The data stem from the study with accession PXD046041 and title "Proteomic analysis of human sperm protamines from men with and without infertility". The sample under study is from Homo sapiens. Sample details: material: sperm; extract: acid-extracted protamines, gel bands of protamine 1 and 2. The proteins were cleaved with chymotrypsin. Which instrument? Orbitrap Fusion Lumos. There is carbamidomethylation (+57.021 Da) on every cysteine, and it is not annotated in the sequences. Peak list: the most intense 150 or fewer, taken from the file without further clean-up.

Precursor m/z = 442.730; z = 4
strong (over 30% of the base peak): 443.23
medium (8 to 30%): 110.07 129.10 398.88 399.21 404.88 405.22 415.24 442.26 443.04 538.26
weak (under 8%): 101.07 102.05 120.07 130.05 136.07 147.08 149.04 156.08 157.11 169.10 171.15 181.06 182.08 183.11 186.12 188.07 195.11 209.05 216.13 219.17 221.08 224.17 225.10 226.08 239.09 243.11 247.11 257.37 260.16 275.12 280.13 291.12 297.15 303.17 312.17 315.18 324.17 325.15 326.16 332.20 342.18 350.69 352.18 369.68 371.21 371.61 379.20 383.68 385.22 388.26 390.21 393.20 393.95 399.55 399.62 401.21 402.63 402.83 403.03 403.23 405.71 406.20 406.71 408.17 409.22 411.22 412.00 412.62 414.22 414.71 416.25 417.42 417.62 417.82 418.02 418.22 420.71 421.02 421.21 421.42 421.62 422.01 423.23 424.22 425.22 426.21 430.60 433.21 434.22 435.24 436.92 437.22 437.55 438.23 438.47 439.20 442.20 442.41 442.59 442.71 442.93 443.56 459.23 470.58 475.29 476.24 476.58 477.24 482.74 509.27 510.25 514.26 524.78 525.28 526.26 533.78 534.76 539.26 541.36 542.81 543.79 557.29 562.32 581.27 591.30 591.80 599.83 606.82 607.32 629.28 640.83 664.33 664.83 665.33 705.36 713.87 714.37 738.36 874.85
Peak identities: 147.08 is y1 +Q, 260.16 is y2 +L, 388.26 is y3 +K, 475.29 is y4 +S, 562.32 is y5 +S, 414.71 is y7 2+ +EH, 557.29 is y9 2+ +RE, 606.82 is y10 2+ +V, 404.88 is y10 3+, 664.33 is y11 2+ +D, 713.87 is y12 2+ +V, 476.24 is y12 3+, 509.27 is y13 3+ +V, 243.11 is b2 +QN, 342.18 is b3 +V, 130.05 is y1-NH3, 405.71 is y7-H2O 2+, 406.20 is y7-NH3 2+, 705.36 is y12-NH3 2+, 225.10 is b2-H2O, 226.08 is b2-NH3, 324.17 is b3-H2O, 325.15 is b3-NH3, 423.23 is b4-H2O, 424.22 is b4-NH3, 538.26 is b5-H2O, 526.26 is b9-H2O 2+, 101.07 is a1, 438.47 is prec-NH3 4+, 303.17 is int(SSK), 385.22 is int(VRE), 416.25 is int(SSKL), 102.05 is Imm-E, 110.07 is Imm-H, 405.22 is y10 3+ M+1, 476.58 is y12 3+ M+1, 539.26 is b5-H2O M+1, 607.32 is y10 2+ M+1, 664.83 is y11 2+ M+1, 714.37 is y12 2+ M+1
Best candidate: QNVVDVREEHSSKLQ
Match probability: 99%
Calculated mass: 1766.8911 Da; Bond coverage: 11 of 14; Source protein: Semenogelin-2 (SEMG2, Q02383); Position in protein: 221-235; Protein's organism: Homo sapiens; Neutral mass: 1766.891 Da; Peptide ends: one end was not made by the enzyme